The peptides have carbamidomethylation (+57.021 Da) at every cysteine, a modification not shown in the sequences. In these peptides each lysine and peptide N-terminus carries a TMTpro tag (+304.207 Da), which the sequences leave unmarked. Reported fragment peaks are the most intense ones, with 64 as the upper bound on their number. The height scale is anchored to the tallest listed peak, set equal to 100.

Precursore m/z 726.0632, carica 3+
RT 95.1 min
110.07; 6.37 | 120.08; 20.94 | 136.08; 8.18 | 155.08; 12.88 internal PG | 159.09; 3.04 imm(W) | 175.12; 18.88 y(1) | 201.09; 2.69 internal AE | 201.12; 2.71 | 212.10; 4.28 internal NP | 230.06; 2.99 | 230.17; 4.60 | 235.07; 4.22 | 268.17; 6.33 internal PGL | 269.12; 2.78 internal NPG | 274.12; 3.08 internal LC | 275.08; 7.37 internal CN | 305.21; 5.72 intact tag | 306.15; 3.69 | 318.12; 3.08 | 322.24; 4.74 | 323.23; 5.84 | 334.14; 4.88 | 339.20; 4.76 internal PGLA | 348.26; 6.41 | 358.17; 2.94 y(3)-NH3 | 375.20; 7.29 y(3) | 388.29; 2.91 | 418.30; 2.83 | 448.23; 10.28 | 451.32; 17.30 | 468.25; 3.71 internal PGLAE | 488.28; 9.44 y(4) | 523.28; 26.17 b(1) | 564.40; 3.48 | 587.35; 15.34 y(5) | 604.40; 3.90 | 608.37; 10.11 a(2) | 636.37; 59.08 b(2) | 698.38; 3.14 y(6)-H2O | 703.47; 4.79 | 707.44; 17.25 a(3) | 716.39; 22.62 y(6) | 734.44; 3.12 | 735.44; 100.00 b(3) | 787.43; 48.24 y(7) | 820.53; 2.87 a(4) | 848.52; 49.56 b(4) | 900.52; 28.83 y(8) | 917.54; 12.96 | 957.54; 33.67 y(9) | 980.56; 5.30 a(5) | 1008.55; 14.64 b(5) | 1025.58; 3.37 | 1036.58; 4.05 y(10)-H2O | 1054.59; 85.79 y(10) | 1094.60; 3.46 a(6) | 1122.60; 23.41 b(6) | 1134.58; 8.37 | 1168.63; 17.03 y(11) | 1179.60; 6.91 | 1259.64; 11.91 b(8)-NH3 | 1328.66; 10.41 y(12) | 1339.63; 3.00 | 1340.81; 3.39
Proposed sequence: W[+31.9898]LVLCNPGLAEVIAER (fairly high)
Formula: C91[13C]7H159N23[15N]2O28S
Mass error: -0.2 ppm
Protein match: Glycogen phosphorylase, muscle form (Pygm, P09812)
Location: 492-507
Precursor neutral mass: 2175.168 Da
Order not shown by the fragments: A14-E15

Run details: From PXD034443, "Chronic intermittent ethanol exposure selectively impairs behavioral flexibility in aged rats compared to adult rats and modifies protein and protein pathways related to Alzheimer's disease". The sample is from Rattus norvegicus. Experimental condition: material: hippocampus; time: young adult (8 weeks old at start); tmt mix: ethanol gavage and water gavage rats; fraction: 15. Digested with trypsin. The spectra were recorded on Q Exactive HF.